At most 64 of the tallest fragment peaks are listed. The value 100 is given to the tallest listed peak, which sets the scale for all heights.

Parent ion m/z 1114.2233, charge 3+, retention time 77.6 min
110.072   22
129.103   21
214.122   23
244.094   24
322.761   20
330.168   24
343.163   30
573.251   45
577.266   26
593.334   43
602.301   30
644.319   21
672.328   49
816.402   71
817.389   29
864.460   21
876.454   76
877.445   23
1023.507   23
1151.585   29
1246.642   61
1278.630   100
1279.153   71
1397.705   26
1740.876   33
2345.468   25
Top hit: VNETEVLPGFEEQKPM[Oxidation]VFVGAFPADGIEFK (good)
Modifications: oxidation on M16
Formula: C154H230N34O47S
Precursor mass error: +3.2 ppm
Matched intensity: 65%
From protein: Translation factor GUF1, mitochondrial (GUF1, P46943)
Position in protein: 324-353
Precursor neutral mass: 3339.648 Da
What each peak is: 129.103 [y1-H2O], 214.122 [b2], 244.094 [int. NE], 330.168 [int. TEV], 343.163 [b3], 573.251 [b5], 593.334 [y5], 672.328 [b6], 864.460 [b8-H2O], 876.454 [y8], 1023.507 [y9], 1151.585 [y11], 1246.642 [y23-CH4SO++], 1278.630 [y23++], 1397.705 [y13], 1740.876 [y16]

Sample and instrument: Species: Saccharomyces cerevisiae. Sample details: material: mitochondria; genotype: fmp40 deletion; method: Orbitrap Exploris 480, DDA positive mode. Proteins were subjected to digestion with trypsin. Fragmented using HCD.